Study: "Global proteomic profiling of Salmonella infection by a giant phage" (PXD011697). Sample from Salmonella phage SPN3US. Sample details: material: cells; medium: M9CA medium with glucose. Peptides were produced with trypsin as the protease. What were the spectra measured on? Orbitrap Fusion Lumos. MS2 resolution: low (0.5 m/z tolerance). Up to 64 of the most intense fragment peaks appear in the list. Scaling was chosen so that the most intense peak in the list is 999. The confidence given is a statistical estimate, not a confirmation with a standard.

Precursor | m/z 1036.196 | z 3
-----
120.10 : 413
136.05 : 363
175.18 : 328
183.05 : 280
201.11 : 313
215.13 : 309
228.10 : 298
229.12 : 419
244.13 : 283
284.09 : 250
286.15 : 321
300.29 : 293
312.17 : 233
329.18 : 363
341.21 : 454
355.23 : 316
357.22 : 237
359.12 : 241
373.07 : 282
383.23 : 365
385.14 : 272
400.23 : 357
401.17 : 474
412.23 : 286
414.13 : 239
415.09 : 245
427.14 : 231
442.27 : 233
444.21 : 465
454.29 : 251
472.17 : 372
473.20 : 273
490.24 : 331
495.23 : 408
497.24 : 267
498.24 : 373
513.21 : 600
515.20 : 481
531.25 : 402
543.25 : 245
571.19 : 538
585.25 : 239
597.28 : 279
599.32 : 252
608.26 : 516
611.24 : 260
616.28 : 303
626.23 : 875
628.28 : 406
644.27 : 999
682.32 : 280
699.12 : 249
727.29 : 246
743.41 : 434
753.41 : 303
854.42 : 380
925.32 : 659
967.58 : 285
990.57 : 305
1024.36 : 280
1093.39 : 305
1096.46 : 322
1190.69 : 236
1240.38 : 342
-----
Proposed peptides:
1. LDATNIVDADVAVITSIALDHTDWLGPDR, probability 90%
Mods: none
Formula: C136H216N36O47
Theoretical neutral mass: 3105.5619 Da
Cleavages seen: 10 of 28
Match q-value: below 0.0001
Order not shown by the fragments: L1-D2, A3-T4, D8-V11, A12-D20, H21-D23, W24-L25, G26-D28
Fragment ions: {"175.18": "y1", "201.11": "a2", "229.12": "b2", "401.17": "b4", "427.14": "y4-NH3", "444.21": "y4", "497.24": "b5-H2O", "498.24": "b5-NH3", "515.20": "b5", "611.24": "b6-NH3", "628.28": "b6", "727.29": "b7", "743.41": "y6", "990.57": "y18 2+", "1096.46": "y9", "1190.69": "y22 2+", "1240.38": "y23 2+"}